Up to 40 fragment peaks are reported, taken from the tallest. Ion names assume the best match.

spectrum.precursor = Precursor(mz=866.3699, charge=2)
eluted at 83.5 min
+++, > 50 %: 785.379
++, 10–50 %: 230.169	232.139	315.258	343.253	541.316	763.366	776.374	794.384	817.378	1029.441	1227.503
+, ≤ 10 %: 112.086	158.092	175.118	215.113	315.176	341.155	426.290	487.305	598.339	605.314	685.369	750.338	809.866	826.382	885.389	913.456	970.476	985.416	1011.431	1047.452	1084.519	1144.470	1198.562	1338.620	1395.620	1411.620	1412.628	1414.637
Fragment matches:
y1 +R 175.118
y2 +G 232.139
b1 +[+229.1629]-L 343.253
b3 +M[+15.9949]D 605.314
y1-NH3 158.092
y2-NH3 215.113
y3-H2O 315.176
y13-H2O 885.389
y15-H3PO4 1029.441
y16-H3PO4 1144.470
b2-CH4SO 426.290
b3-CH4SO 541.316
b4-CH4SO 598.339
a1 315.258
precursor-H3PO4++ 817.378
immonium R-NH3 112.086
intact tag 230.169
Hits:
1. [+229.1629]-LM[+15.9949]DGS[+79.9663]GGGGGGGGGGTGR | 50%
2. [+229.1629]-LM[+15.9949]DGSGGGGGGGGGGT[+79.9663]GR | 35%
These differ only in where the modification sits.
Source protein: Uncharacterized protein (CHLRE_03g161550v5, A8IFZ1)
Organism: Chlamydomonas reinhardtii

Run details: Origin (species): Chlamydomonas reinhardtii. The sample: method: TMT 6-plex, Q Exactive Plus. The digesting enzyme was trypsin. Fragmented by HCD.